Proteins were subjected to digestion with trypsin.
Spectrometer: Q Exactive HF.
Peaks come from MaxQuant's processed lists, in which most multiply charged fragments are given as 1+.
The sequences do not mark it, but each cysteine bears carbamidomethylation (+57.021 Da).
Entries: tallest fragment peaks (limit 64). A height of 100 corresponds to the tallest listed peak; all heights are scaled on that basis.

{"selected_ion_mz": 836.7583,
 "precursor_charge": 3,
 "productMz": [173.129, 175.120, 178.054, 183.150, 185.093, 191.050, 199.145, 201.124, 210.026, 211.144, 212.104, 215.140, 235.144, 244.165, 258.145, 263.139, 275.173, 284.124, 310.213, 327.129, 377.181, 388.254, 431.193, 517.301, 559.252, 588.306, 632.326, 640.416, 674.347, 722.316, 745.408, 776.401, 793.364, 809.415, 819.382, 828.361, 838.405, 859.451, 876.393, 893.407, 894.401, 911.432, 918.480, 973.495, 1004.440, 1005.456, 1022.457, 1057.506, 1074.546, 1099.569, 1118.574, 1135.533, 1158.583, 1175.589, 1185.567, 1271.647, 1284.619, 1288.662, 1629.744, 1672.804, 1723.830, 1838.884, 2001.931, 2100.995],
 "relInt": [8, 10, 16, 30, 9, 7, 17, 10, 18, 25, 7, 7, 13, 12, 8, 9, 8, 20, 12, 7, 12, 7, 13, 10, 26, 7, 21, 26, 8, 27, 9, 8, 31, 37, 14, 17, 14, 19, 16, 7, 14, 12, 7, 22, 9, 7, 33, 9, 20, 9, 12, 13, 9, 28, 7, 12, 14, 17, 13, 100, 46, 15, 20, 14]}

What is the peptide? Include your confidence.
{"VVPGEFQYATQITTNNLDELQK": "high"}

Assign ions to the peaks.
275.173 → y2
388.254 → y3
517.301 → y4
632.326 → y5
745.408 → y6
859.451 → y7
973.495 → y8
1074.546 → y9
1175.589 → y10
588.306 → y10++
1288.662 → y11
199.145 → b2
258.145 → y2-NH3
1057.506 → y9-NH3
1158.583 → y10-NH3
1271.647 → y11-NH3
284.124 → int PGE
431.193 → int PGEF
559.252 → int PGEFQ
722.316 → int PGEFQY

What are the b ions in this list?
b2.